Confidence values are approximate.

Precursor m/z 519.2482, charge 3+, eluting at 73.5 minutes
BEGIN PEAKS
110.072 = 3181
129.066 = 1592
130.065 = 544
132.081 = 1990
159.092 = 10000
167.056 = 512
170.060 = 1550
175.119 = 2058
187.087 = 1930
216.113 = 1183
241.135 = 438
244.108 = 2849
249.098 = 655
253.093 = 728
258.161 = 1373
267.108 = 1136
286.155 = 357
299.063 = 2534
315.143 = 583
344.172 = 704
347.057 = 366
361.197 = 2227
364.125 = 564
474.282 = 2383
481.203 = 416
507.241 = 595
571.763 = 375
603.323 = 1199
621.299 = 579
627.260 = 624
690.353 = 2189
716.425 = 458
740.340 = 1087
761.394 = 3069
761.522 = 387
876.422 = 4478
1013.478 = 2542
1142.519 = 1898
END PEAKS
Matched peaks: {"159.092": "W immonium", "876.422": "y7", "110.072": "H immonium", "761.394": "y6", "244.108": "internal GW", "1013.478": "y8", "474.282": "y3", "361.197": "y2", "690.353": "y5", "175.119": "y1", "1142.519": "y9", "129.066": "b2", "258.161": "internal WV-28", "603.323": "y4", "216.113": "internal GW-28", "267.108": "internal EH", "253.093": "internal HD", "344.172": "y2-17", "249.098": "internal EH-18", "507.241": "y8^2", "315.143": "b3", "621.299": "y10^2", "481.203": "internal VEHD", "571.763": "y9^2", "286.155": "internal WV"}
Match: AGWVEHDASEIWR
Est. probability: 99%
Other contenders: nothing close
PTMs: none
Calculated mass: 1554.7215 Da
Matched intensity: 79%
From protein: Glycerol kinase GlpK (glpK, A0ACD4B1M4)
Position in protein: 41-53
Order not fixed by the main ion series: A1-G2

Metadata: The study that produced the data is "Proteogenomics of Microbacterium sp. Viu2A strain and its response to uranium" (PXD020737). Biological source: Microbacterium sp. The sample: strain: Viu2A. Digestion was done with trypsin. Spectra from Q Exactive HF.